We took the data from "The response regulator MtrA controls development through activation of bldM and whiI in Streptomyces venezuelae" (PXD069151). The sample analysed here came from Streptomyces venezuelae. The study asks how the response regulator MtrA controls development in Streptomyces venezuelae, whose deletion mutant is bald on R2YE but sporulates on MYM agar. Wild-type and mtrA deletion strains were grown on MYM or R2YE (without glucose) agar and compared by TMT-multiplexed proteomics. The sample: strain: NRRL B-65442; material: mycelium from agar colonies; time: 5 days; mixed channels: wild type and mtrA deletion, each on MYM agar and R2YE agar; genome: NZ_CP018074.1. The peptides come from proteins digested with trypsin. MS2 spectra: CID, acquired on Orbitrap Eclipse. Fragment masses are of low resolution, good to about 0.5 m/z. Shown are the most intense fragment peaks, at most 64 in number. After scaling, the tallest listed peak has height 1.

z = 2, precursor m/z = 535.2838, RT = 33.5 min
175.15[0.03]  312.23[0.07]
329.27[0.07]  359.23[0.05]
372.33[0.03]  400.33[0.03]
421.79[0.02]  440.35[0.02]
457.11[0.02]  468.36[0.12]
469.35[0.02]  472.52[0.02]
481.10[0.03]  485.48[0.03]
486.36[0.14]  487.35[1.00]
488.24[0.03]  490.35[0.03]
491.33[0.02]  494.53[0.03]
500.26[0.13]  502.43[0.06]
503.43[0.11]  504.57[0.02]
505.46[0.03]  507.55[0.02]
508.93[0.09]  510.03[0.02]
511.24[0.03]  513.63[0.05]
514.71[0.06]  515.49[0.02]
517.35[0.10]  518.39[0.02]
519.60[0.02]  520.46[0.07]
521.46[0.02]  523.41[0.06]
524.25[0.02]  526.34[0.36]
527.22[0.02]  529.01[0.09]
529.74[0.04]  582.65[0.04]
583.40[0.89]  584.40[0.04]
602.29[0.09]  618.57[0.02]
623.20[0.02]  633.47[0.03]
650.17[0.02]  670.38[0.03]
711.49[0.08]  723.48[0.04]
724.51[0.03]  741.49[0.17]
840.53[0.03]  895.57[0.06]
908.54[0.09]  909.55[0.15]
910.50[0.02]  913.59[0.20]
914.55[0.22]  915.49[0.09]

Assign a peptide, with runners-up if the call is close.
1. (tmtpro)-YDSAPGR (confident, 98%)

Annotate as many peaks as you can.
- y1, 175.15
- y3-NH3, 312.23
- y3, 329.27
- y4, 400.33
- a1, 440.35
- b1, 468.36
- y5, 487.35
- y5 iso1, 488.24
- precursor-H2O^2+, 526.34
- b2, 583.40
- y6, 602.29
- b3, 670.38
- b4-H2O, 723.48
- b4, 741.49
- b6, 895.57

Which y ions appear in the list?
y1, y3, y4, y5 and y6.

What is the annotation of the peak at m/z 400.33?
m/z 400.33, ion y4, the last 4 residues (APGR), charge 1+.

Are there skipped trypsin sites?
Zero missed sites.